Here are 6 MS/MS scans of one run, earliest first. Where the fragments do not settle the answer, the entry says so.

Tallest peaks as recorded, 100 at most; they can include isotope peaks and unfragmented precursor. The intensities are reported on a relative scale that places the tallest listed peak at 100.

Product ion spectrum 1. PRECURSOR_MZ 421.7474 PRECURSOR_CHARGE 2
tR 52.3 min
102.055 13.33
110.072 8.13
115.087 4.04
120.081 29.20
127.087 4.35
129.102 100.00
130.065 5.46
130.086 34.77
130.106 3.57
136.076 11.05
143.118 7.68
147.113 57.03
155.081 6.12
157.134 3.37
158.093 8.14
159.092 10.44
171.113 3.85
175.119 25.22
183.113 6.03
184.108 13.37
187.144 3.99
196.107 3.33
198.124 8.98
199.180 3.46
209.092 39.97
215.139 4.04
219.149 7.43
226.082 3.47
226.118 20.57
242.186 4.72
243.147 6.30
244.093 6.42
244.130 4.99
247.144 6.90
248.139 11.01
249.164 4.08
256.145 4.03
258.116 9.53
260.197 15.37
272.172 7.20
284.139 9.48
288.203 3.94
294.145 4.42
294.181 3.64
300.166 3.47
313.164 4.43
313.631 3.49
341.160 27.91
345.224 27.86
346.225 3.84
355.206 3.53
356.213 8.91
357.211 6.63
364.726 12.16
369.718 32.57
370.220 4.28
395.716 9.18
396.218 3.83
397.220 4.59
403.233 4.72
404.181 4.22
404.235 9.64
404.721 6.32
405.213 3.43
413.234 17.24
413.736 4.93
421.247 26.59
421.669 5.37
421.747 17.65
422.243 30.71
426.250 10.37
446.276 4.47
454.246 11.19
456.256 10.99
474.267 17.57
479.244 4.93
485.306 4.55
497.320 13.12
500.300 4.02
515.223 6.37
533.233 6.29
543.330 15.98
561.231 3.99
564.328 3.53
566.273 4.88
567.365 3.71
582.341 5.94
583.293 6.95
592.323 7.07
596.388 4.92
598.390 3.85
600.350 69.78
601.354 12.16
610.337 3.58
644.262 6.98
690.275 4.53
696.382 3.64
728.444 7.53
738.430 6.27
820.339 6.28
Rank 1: NKGPWLK
Probability correct: 0.99
Could also be: nothing close
Modifications: none
Elemental formula: C40H63N11O9
Mass error: -0.9 ppm
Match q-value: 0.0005
Protein: NADH dehydrogenase [ubiquinone] 1 alpha subcomplex subunit 10, mitochondrial (Ndufa10, Q99LC3)
Residues the ladder does not order: none
What each peak is:
y1-H2O: 129.10
y5: 600.35
y1: 147.11
y1-NH3: 130.09
int. GPW: 341.16
b2-NH3: 226.12
prec++: 421.75
prec-NH3++: 413.23
y4: 543.33
y2: 260.20
y6++: 364.73
y5 iso1: 601.35
int. GPWL: 454.25
imm. W: 159.09
y6-NH3++: 356.21
y6: 728.44
b5: 583.29
b2: 243.15
prec-NH3++ iso1: 413.74
b5-NH3: 566.27
y2-H2O: 242.19
b4: 397.22
y3: 446.28
b6: 696.38
y1-H2O iso1: 130.11
b3: 300.17

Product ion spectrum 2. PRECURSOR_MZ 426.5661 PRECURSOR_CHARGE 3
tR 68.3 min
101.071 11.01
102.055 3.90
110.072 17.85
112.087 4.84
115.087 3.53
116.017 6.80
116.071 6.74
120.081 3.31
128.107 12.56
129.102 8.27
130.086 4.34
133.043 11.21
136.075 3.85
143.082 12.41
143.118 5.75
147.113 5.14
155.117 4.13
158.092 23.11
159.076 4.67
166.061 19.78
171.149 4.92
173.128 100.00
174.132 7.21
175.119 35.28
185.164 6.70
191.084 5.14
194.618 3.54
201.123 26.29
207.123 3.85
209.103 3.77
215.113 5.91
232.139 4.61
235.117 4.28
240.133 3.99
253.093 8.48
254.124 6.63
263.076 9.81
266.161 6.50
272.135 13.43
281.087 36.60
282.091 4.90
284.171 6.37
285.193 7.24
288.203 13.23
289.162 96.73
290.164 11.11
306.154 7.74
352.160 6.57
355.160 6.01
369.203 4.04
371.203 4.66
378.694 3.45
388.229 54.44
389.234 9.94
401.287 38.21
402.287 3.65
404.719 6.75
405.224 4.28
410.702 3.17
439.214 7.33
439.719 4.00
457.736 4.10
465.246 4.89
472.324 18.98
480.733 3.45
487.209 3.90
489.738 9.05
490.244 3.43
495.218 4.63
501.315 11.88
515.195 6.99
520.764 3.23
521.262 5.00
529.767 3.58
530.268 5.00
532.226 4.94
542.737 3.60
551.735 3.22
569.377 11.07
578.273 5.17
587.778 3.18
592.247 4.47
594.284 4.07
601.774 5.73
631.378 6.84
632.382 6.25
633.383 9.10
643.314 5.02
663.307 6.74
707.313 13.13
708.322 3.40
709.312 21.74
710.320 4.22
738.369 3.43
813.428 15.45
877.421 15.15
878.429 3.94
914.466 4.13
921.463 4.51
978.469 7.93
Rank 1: VS(fo)HIEDPALIR
Probability correct: 0.45
Could also be: (fo)-VSHIEDPALIR (0.35)
The peaks do not settle the modification site.
Protein: NADH dehydrogenase [ubiquinone] 1 beta subcomplex subunit 4 (Ndufb4, Q9CQC7)
What each peak is (first sequence):
y3: 401.29
y1: 175.12
y1-NH3: 158.09
b6: 709.31
y4: 472.32
imm. H: 110.07
y2: 288.20
y5: 569.38
y5++: 285.19
b3: 352.16
b6++: 355.16
b4: 465.25
imm. R-NH3: 112.09
int. S(fo)HIE: 495.22
b6 iso1: 710.32
b5: 594.28
imm. E: 102.06
y3 iso1: 402.29

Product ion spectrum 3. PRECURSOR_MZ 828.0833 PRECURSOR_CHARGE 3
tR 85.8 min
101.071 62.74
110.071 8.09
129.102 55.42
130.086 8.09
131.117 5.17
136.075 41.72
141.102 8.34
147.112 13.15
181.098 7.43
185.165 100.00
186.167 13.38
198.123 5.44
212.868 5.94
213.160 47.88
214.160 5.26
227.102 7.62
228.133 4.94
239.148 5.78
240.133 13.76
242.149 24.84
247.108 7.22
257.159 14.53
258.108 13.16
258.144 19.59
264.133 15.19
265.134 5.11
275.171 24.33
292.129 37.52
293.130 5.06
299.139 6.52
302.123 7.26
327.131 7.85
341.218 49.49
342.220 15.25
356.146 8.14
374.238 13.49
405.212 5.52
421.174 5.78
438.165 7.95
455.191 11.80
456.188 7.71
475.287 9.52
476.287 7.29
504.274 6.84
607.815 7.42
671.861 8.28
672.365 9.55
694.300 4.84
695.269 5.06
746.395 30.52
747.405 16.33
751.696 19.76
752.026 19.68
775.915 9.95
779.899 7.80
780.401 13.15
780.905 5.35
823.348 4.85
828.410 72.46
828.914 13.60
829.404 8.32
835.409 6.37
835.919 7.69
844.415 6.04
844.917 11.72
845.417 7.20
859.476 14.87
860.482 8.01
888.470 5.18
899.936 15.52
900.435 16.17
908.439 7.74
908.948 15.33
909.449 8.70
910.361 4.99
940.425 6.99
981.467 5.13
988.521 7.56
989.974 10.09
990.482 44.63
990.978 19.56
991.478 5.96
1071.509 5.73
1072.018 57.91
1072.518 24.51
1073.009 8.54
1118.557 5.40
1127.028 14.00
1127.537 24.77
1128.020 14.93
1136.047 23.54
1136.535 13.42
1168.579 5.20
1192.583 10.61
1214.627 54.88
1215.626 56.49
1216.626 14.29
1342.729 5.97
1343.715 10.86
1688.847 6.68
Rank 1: VLQYYQESEKPEELGS(fo)VTVQK
Probability correct: 0.85
Could also be: nothing close
Modifications: formylation on S16
Elemental formula: C110H172N26O39
Mass error: +0.2 ppm
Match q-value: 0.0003
Protein: Mitochondrial carrier homolog 2 (Mtch2, Q791V5)
Residues the ladder does not order: V1-L2, S8-E9, P11-E12, G15-V17
What each peak is:
a2: 185.17
imm. Q: 101.07
y11 iso1: 1215.63
y1-H2O: 129.10
y11: 1214.63
b3: 341.22
b2: 213.16
imm. Y: 136.08
int. QY: 292.13
y7: 746.40
int. LQ: 242.15
y19-NH3++ iso1: 1127.54
y2: 275.17
y2-NH3: 258.14
y16-NH3++ iso1: 900.44
y16-NH3++: 899.94
y16++ iso1: 908.95
b3 iso1: 342.22
int. QY-CO: 264.13
y8: 859.48
y2-H2O: 257.16
y11 iso2: 1216.63
y19-NH3++: 1127.03
y3: 374.24
a2 iso1: 186.17
int. QE: 258.11
y1: 147.11
y14++ iso1: 780.40
int. QYY: 455.19
y15++ iso1: 844.92
y17++: 989.97
y6-NH3: 672.37
y4: 475.29
y16++ iso2: 909.45
y12++: 671.86
int. PEE: 356.15
y1-NH3: 130.09
y8 iso1: 860.48
int. YY: 327.13
y14++: 779.90
y16++: 908.44
y15-NH3++: 835.92
int. PE: 227.10
y9: 988.52
y11++: 607.82
a4: 476.29
y15++ iso2: 845.42
b4: 504.27
int. YY-CO: 299.14
y15-H2O++: 835.41
y15++: 844.42
y12: 1342.73
y18++: 1071.51
int. LQY: 405.21
y14++ iso2: 780.91
b20++: 1168.58
y17-NH3++: 981.47
int. QY-CO iso1: 265.13
int. QY iso1: 293.13
int. VQ: 228.13

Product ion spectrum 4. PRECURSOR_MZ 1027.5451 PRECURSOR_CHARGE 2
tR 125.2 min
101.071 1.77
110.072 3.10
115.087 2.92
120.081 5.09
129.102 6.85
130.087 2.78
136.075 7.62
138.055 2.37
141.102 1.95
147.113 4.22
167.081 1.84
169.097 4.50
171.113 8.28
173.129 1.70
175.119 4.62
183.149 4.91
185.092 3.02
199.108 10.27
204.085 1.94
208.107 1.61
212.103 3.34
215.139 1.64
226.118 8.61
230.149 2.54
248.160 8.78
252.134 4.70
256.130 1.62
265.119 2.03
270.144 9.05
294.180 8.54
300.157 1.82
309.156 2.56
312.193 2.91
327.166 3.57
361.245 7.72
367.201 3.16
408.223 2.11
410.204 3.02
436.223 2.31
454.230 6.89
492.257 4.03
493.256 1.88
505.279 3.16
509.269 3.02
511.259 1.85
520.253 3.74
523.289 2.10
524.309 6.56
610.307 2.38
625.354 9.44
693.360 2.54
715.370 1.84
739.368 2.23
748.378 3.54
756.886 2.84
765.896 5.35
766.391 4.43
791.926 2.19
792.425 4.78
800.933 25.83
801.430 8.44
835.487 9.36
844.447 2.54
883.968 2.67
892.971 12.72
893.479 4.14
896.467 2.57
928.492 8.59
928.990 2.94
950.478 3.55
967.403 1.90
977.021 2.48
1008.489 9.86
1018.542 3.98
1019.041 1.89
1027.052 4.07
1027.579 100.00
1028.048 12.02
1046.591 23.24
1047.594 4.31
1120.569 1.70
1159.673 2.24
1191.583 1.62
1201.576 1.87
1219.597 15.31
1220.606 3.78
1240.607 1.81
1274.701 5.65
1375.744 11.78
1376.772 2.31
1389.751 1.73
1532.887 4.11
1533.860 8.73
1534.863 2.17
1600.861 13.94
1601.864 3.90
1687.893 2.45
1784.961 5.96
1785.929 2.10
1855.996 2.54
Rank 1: TPAPSPQTS(fo)LPNPITYLTK
Probability correct: 0.90
Could also be: nothing close
Modifications: formylation on S9
Elemental formula: C93H148N22O30
Mass error: +1.2 ppm
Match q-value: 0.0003
Protein: NADH dehydrogenase [ubiquinone] 1 beta subcomplex subunit 10 (Ndufb10, Q9DCS9)
Residues the ladder does not order: P6-Q7, P11-N12, P13-I14
What each peak is:
y14++: 800.93
y9: 1046.59
b12: 1219.60
y14: 1600.86
y16++: 892.97
y12: 1375.74
b2: 199.11
b10: 1008.49
y5: 625.35
y7: 835.49
b3: 270.14
y2: 248.16
int. PQ: 226.12
y17++: 928.49
int. PIT-H2O: 294.18
y14++ iso1: 801.43
a2: 171.11
y3: 361.25
imm. Y: 136.08
b5: 454.23
y1-H2O: 129.10
y4: 524.31
y16: 1784.96
y11: 1274.70
y14-NH3++: 792.43
b3-H2O: 252.13
int. PA: 169.10
y9 iso1: 1047.59
y1: 147.11
y16++ iso1: 893.48
prec-H2O++: 1018.54
y14 iso1: 1601.86
b12 iso1: 1220.61
int. PQT: 327.17
int. PN: 212.10
b4: 367.20
int. PS: 185.09
int. PSPQ: 410.20
y17++ iso1: 928.99
int. PIT: 312.19
y1-NH3: 130.09
y16-H2O++: 883.97
int. PNP: 309.16
y2-H2O: 230.15
y15++: 844.45
y17: 1856.00
y18++: 977.02
y15: 1687.89
b5-H2O: 436.22
y10: 1159.67
y14-H2O++: 791.93
int. PNPIT: 523.29
int. TY: 265.12
int. PA-CO: 141.10
prec-H2O++ iso1: 1019.04
b12-H2O: 1201.58
int. PS-H2O: 167.08
imm. Q: 101.07
int. IT: 215.14
int. APS: 256.13

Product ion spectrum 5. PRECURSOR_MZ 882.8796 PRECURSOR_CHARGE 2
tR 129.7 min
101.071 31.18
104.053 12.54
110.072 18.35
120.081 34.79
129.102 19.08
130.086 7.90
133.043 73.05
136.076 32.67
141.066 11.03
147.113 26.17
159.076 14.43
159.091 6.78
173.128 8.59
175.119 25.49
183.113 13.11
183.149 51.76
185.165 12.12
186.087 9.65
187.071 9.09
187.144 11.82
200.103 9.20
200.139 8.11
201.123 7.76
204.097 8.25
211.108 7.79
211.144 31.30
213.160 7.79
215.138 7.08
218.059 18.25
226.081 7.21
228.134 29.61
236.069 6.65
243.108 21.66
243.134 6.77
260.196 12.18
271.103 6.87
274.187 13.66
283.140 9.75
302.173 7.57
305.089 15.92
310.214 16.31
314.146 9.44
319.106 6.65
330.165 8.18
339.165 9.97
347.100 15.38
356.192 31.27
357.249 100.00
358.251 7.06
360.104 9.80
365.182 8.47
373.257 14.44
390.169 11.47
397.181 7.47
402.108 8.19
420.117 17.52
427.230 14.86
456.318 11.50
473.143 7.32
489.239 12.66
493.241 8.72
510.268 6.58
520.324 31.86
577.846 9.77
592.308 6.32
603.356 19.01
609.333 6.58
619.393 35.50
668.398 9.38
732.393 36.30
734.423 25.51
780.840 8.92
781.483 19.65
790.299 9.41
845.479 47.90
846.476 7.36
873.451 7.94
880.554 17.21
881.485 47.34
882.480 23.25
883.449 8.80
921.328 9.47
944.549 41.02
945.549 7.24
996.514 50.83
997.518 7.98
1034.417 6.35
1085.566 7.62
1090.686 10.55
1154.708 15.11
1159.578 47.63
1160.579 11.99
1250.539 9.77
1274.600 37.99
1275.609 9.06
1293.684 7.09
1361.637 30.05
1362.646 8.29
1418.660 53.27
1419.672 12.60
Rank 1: N(deam)AC(cam)GSDYDFDVFVVR
Probability correct: 0.98
Could also be: nothing close
Modifications: deamidation on N1 and carbamidomethylation on C3
Elemental formula: C77H109N19O27S
Mass error: -0.8 ppm
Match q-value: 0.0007
Protein: NADH dehydrogenase [ubiquinone] flavoprotein 1, mitochondrial (Ndufv1, Q91YT0)
Residues the ladder does not order: N1-A2, D8-F9
What each peak is:
imm. C(cam): 133.04
y12: 1418.66
y8: 996.51
y9: 1159.58
y10: 1274.60
y5: 619.39
imm. F: 120.08
imm. Y: 136.08
y4: 520.32
y11: 1361.64
y6: 734.42
y1: 175.12
int. C(cam)GSD: 420.12
int. C(cam)GS: 305.09
b3: 347.10
y3: 373.26
a2: 159.08
y2: 274.19
y12 iso1: 1419.67
y9 iso1: 1160.58
b2: 187.07
y10 iso1: 1275.61
y13-H2O++: 780.84
y11 iso1: 1362.65
y8 iso1: 997.52
b5-H2O: 473.14
a3: 319.11

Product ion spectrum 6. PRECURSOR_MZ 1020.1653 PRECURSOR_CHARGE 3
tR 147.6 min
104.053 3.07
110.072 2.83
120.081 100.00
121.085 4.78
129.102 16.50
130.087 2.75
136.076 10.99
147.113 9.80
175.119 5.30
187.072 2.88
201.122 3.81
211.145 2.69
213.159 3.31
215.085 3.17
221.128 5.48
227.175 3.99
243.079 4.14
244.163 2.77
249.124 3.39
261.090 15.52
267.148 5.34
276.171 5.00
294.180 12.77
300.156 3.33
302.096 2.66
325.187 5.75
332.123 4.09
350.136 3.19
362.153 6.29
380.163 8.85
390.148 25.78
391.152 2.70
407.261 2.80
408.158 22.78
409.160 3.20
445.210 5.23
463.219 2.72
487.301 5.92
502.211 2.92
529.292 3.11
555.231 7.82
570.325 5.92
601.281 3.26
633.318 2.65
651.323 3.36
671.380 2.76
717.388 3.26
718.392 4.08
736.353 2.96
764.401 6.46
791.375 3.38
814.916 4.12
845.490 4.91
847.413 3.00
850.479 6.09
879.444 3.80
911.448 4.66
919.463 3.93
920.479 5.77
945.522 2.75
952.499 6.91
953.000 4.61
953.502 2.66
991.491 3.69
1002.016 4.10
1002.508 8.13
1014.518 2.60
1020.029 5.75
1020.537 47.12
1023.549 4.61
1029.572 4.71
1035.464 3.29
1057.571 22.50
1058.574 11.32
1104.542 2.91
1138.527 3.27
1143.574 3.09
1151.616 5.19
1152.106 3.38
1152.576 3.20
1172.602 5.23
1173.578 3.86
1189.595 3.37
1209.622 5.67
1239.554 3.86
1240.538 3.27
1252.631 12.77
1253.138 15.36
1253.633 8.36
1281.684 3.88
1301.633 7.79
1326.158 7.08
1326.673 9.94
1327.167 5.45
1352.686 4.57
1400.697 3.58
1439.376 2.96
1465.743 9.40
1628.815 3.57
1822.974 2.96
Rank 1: (fo)-MTFFSDGELVFKDIVEDPDKFYIFK
Probability correct: 0.70
Could also be: MT(fo)FFSDGELVFKDIVEDPDKFYIFK (0.20)
The peaks do not settle the modification site.
Protein: Sarcalumenin (Srl, Q7TQ48)
What each peak is (first sequence):
imm. F: 120.08
b3-H2O: 390.15
b3: 408.16
y8: 1057.57
y1-H2O: 129.10
b2: 261.09
y21++ iso1: 1253.14
y2: 294.18
y21++: 1252.63
y8 iso1: 1058.57
imm. Y: 136.08
y1: 147.11
a3: 380.16
y21++ iso2: 1253.63
b4: 555.23
y10: 1301.63
y22++: 1326.16
y15++: 952.50
int. PDKFYI: 764.40
y4: 570.33
int. TF-CO: 221.13
y9: 1172.60
y19++: 1151.62
y2-H2O: 276.17
y6: 845.49
imm. F iso1: 121.09
y15++ iso1: 953.00
b2-H2O: 243.08
y13++: 814.92
y16++: 1002.02
int. FSD-H2O: 332.12
b15++: 879.44
y11: 1400.70
y13: 1628.82
int. TF: 249.12
y10++: 651.32
int. GEL: 300.16
int. LV: 213.16
y5: 717.39
b3 iso1: 409.16
int. FSD: 350.14
y8++: 529.29
imm. M: 104.05
int. GE: 187.07
y3: 407.26
y1-NH3: 130.09
b3-H2O iso1: 391.15
int. DGE: 302.10
y15++ iso2: 953.50

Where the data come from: Taxonomy: Mus musculus. Sample details: genotype: wild type; material: heart; extract: integral membrane fraction (carbonate-extracted); time: adult. Enzyme: trypsin.